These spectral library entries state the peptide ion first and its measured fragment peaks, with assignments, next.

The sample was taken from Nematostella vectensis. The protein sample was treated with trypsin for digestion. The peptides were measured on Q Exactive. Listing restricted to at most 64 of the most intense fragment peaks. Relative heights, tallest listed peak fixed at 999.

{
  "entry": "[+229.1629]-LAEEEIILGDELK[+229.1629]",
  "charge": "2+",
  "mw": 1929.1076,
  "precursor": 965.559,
  "peak_list": [[100.103, 23], [158.136, 50], [176.159, 172], [188.159, 85], [230.170, 999, "intact tag"], [315.259, 198, "a_1+"], [329.237, 28], [331.217, 73], [343.253, 329, "b_1+"], [359.212, 223], [376.275, 379, "y_1+"], [386.295, 41, "a_2+"], [414.291, 183, "b_2+"], [416.233, 40], [432.265, 50], [442.248, 30], [459.172, 22, "int AEEE"], [460.259, 328], [489.359, 193, "y_2+"], [515.338, 50, "a_3+"], [529.318, 40], [543.333, 223, "b_3+"], [555.334, 42], [572.256, 26], [573.343, 326], [600.391, 48, "y_3-H2O+"], [618.401, 327, "y_3+"], [630.360, 72], [644.380, 47, "a_4+"], [656.380, 194], [672.376, 183, "b_4+"], [674.390, 592], [733.428, 62, "y_4+"], [773.423, 76, "y_5-NH3+"], [790.449, 277, "y_5+"], [793.427, 56], [801.417, 463, "b_5+"], [809.459, 173], [819.443, 220], [837.453, 373], [903.533, 196, "y_6+"], [914.501, 330, "b_6+"], [938.501, 207], [999.594, 22, "y_7-NH3+"], [1016.617, 134, "y_7+"], [1027.585, 219, "b_7+"], [1129.699, 50, "y_8+"], [1140.670, 95, "b_8+"], [1258.743, 37, "y_9+"], [1312.718, 56, "b_10+"], [1387.785, 26, "y_10+"], [1388.790, 58], [1441.760, 27, "b_11+"], [1442.764, 58], [1517.830, 48], [1555.844, 32], [1587.867, 31, "y_12+"], [1588.866, 98], [1701.949, 35], [1755.971, 47], [1772.009, 61], [1772.989, 118], [1773.986, 260], [1913.103, 120]]
}
Match probability: 0.99

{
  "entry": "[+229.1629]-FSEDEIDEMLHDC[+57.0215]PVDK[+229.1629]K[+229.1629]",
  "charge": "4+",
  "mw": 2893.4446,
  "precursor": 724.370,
  "peak_list": [[102.055, 223, "imm E"], [104.053, 253, "imm M"], [110.071, 624, "imm H"], [120.081, 41, "imm F"], [158.135, 63], [166.060, 32], [176.159, 76], [181.108, 30], [188.159, 32], [223.154, 28, "int LH-CO"], [229.117, 90, "int ID"], [230.169, 275, "intact tag"], [245.076, 182, "int ED"], [251.149, 63, "int LH"], [253.092, 176, "int HD"], [304.103, 63], [358.160, 28, "int DEI"], [366.175, 35, "int LHD"], [366.767, 32], [376.274, 104, "y_1+"], [377.236, 61, "b_1+"], [413.122, 50, "int HDC[+57.0215]"], [464.268, 38, "b_2+"], [492.218, 35], [522.340, 35], [576.403, 111], [593.310, 95, "b_3+"], [602.357, 37], [659.870, 39], [708.337, 258, "b_4+"], [733.530, 521, "y_2+"], [809.384, 36, "a_5+"], [837.378, 500, "b_5+"], [840.409, 36], [848.558, 76, "y_3+"], [887.547, 91], [907.772, 32], [922.468, 27, "a_6+"], [947.624, 45, "y_4+"], [950.462, 205, "b_6+"], [1044.677, 521, "y_5+"], [1047.579, 83], [1065.489, 403, "b_7+"], [1162.608, 93], [1166.528, 38], [1187.696, 38], [1194.531, 373, "b_8+"], [1204.708, 624, "y_6+"], [1299.667, 145], [1301.732, 32, "y_7-H2O+"], [1319.733, 725, "y_7+"], [1325.571, 222, "b_9+"], [1438.653, 139, "b_10+"], [1456.792, 999, "y_8+"], [1569.877, 225, "y_9+"], [1690.741, 76, "b_12+"], [1700.914, 141, "y_10+"], [1811.944, 47, "y_11-H2O+"], [1822.771, 27], [1829.958, 101, "y_11+"], [1944.981, 94, "y_12+"], [2719.297, 39], [2737.312, 99], [2877.442, 29]]
}
Match probability: 0.99